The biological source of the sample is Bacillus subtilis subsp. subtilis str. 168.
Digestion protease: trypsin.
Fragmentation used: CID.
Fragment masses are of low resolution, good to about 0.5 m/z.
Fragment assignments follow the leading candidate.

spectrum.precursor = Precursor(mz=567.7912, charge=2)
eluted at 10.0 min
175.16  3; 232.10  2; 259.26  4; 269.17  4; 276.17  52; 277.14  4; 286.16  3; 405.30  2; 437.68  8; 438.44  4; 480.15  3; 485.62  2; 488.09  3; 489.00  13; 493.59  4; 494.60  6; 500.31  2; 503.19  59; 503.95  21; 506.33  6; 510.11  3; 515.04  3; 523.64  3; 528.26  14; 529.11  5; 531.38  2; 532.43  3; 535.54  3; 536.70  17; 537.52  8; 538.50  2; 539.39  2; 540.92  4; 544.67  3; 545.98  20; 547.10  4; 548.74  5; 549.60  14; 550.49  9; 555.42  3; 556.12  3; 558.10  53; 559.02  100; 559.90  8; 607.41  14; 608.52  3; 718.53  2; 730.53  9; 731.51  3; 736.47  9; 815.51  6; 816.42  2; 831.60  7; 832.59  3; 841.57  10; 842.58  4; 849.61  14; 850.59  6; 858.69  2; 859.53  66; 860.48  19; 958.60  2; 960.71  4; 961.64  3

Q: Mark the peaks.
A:
- y1, 175.16
- y2, 276.17
- y3, 405.30
- y4, 506.33
- y5, 607.41
- y6, 736.47
- y7, 849.61
- y8 2+, 503.19
- b2, 286.16
- b4, 528.26
- b6, 730.53
- b7, 859.53
- b8, 960.71
- y2-NH3, 259.26
- y6-H2O, 718.53
- b2-NH3, 269.17
- b7-H2O, 841.57
- parent-H2O 2+, 559.02
- b4 iso1, 529.11
- y5 iso1, 608.52
- b6 iso1, 731.51
- y7 iso1, 850.59
- b7 iso1, 860.48
- b8 iso1, 961.64

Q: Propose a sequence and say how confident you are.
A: ERIETTETR
Conf.: firm, 99%

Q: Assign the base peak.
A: The ion at m/z 559.02 is parent-H2O 2+, corresponding to the whole peptide after loss of water.